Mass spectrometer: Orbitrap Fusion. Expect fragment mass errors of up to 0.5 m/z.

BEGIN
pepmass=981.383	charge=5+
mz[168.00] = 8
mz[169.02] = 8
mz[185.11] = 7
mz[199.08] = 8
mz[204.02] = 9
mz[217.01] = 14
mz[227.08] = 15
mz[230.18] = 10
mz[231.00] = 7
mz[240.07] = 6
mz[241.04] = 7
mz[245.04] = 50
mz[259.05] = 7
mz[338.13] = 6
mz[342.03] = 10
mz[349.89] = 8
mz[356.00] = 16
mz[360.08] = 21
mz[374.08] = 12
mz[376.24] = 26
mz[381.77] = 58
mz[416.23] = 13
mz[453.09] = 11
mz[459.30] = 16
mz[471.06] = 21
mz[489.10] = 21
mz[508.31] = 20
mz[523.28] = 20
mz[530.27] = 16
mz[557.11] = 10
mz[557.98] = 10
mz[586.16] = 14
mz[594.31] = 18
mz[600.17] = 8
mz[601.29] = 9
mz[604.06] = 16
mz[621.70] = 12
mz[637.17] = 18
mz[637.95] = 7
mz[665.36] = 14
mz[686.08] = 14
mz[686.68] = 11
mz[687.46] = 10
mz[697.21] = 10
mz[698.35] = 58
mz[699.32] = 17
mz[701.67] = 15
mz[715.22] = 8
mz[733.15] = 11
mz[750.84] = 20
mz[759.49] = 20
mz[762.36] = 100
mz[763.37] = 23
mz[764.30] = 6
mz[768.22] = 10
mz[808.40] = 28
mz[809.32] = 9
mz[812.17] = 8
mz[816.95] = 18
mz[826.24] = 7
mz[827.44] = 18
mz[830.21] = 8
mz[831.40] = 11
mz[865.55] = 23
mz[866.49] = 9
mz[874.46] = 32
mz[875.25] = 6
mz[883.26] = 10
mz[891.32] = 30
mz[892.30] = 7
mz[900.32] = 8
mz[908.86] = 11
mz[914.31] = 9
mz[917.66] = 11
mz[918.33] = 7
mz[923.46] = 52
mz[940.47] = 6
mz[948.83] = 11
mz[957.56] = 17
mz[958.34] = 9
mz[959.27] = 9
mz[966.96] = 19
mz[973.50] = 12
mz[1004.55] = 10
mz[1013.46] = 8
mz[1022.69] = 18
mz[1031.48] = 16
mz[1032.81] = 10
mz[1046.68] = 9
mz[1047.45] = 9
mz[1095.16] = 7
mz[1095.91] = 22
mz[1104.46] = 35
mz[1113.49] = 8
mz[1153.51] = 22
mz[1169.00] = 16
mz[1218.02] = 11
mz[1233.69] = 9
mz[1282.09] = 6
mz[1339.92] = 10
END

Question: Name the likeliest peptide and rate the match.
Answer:
#1 (tmt)-K(tmt)EDS(ph)DEEEDDDSEEDEEDDEDEDEDEDEIEPAAM(ox)K(tmt)	confident, 99%

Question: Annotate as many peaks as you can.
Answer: {"762.36": "y5", "381.77": "y5^2+", "698.35": "b2-H2O", "923.46": "b11^2+", "1104.46": "b15-H3PO4^2+", "874.46": "b11-H3PO4^2+ or y6-NH3", "891.32": "y6", "808.40": "b9^2+", "376.24": "y1", "763.37": "y5 13C", "1095.91": "b14^2+", "1153.51": "b15^2+", "759.49": "b9-H3PO4^2+", "750.84": "b8^2+", "508.31": "b5-H3PO4^2+", "523.28": "y2", "966.96": "b12^2+", "816.95": "b10-H3PO4^2+", "594.31": "y3", "699.32": "b2-H2O 13C", "1169.00": "b16-H3PO4^2+", "1031.48": "b13^2+", "665.36": "y4", "416.23": "b3^2+", "831.40": "b3", "1218.02": "b16^2+", "1339.92": "b18^2+", "1004.55": "y7", "1233.69": "b17-H3PO4^2+", "1113.49": "b5", "892.30": "y6 13C", "918.33": "b12-H3PO4^2+"}

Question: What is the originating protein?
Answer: Nucleolin (NCL, P19338), residues 142 to 176.

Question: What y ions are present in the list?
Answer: y1, y2, y3, y4, y5, y6 and y7.